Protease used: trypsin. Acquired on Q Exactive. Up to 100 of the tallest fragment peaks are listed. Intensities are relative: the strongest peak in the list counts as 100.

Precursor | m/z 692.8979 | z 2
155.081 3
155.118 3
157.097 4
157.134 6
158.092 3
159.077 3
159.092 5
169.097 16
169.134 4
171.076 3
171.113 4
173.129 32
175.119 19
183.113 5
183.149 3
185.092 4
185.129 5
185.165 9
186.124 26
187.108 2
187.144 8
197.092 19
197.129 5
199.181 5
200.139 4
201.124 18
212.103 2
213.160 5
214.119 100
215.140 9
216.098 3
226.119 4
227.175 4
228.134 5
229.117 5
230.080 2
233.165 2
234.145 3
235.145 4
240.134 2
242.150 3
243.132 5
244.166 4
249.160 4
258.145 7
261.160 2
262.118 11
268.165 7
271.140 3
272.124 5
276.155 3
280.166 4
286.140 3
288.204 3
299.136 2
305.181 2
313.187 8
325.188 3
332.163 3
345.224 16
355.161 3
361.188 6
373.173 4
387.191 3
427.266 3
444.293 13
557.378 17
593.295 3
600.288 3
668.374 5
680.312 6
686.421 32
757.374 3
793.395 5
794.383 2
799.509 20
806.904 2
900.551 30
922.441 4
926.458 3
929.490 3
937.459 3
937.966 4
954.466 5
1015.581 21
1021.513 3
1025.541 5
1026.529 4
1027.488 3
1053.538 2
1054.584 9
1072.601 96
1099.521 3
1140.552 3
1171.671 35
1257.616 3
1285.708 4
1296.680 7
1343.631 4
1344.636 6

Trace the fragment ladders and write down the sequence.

Precursor record: m/z 692.8979 | charge 2+ | neutral mass 1383.781 Da.

y series (read from the C-terminus; start 19.018, water plus a proton):
y1 175.119: +156.101 = R
y2 288.204: +113.085 = L/I
y3 345.224: +57.020 = G
y4 444.293: +99.069 = V
y5 557.378: +113.085 = L/I
y6 686.421: +129.043 = E
y7 799.509: +113.088 = L/I
y8 900.551: +101.042 = T
y9 1015.581: +115.030 = D
y10 1072.601: +57.020 = G
y11 1171.671: +99.070 = V
y12 1285.708: +114.037 = N
Between the last y ion and the whole peptide (MH+): 99.08 = V

b series | from N-terminus | start H+ (1.007):
b2 214.119: +213.112 = a gap, perhaps G + R, or N + V
b3 313.187: +99.068 = V

The matched peptide reads VNVGDTIEIVGLR and has a calculated mass of 1383.772 Da. These steps cannot tell L from I.

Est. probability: 99%
Assigned peaks: b2+ at 214.119 | y10+ at 1072.601 | y11+ at 1171.671 | y6+ at 686.421 | y8+ at 900.551 | a2+ at 186.124 | y9+ at 1015.581 | y7+ at 799.509 | y1+ at 175.119 | b2-NH3+ at 197.092 | y5+ at 557.378 | y3+ at 345.224 | y4+ at 444.293 | internal-TI at 215.140 | y10-H2O+ at 1054.584 | internal-IV-CO at 185.165 | b3+ at 313.187 | internal-TI-CO at 187.144 | internal-IV at 213.160 | internal-TI-H2O at 197.129 | internal-IE at 243.132 | internal-VGD at 272.124 | internal-GL at 171.113 | y12+ at 1285.708 | internal-VG at 157.097 | internal-VGDT at 373.173 | internal-NVG at 271.140 | internal-GDTI at 387.191 | y1-NH3+ at 158.092 | y2+ at 288.204 | y4-NH3+ at 427.266